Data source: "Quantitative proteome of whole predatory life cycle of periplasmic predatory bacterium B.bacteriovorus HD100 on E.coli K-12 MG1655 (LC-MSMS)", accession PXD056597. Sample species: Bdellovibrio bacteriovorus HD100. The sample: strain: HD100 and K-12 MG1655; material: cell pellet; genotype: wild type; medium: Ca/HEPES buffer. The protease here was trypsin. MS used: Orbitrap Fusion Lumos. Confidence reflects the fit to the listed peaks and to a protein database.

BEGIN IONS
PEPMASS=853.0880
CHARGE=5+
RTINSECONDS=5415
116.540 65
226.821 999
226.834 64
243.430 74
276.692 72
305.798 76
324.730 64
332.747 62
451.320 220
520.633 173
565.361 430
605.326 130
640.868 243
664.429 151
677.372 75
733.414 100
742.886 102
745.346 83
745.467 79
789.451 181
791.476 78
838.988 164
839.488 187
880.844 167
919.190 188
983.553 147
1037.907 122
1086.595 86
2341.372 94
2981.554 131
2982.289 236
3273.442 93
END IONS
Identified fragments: y1 at 451.320, y2 at 565.361, y3 at 664.429, b6++ at 640.868, b9++ at 789.451, b10++ at 838.988, b13++ at 983.553, b16+++ at 880.844, b17+++ at 919.190, internal EK(+304.21)D at 677.372, b10++ isotope at 839.488
Peptide: (+304.21)-EAVEK(+304.21)DPSIVFAAIEK(+304.21)DPEQFIEVVNK(+304.21) (fairly confident)
Modified residues: a TMTpro tag on the N-terminus, a TMTpro tag on K5, a TMTpro tag on K16 and a TMTpro tag on K27; Monoisotopic mass: 4260.4040 Da; Precursor mass error: -0.1 ppm; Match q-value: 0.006; Protein match: Disulfide interchange protein (Bd0789, Q6MPQ8); Taxon: Bdellovibrio bacteriovorus; Observed mass: 4260.404 Da